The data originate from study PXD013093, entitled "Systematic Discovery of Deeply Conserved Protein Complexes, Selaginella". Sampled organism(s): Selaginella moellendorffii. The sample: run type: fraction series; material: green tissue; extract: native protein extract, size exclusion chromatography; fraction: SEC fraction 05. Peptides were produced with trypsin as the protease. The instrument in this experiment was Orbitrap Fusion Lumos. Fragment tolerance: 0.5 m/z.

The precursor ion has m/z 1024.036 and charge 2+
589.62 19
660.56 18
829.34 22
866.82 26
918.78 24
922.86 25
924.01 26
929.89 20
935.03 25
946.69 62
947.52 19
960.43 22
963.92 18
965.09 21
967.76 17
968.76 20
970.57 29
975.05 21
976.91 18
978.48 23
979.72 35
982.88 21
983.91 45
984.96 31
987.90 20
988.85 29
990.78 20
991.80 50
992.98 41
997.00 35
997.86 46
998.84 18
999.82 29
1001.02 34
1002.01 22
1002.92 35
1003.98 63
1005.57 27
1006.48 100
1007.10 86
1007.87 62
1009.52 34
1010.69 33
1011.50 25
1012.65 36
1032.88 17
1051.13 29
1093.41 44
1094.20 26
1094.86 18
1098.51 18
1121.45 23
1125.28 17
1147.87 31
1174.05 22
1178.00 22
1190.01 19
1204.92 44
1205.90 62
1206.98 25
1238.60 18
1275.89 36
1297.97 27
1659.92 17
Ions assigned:
mz,ion
589.62,y5
660.56,y6
1032.88,y10
1147.87,y11
1204.92,y12
1275.89,y13
1659.92,y17-NH3
Ranking: {"VAISTNDAAGDGTTLATVLTR": "90%"}
Backbone bonds with an ion: 6 of 20
Measured neutral mass: 2046.057 Da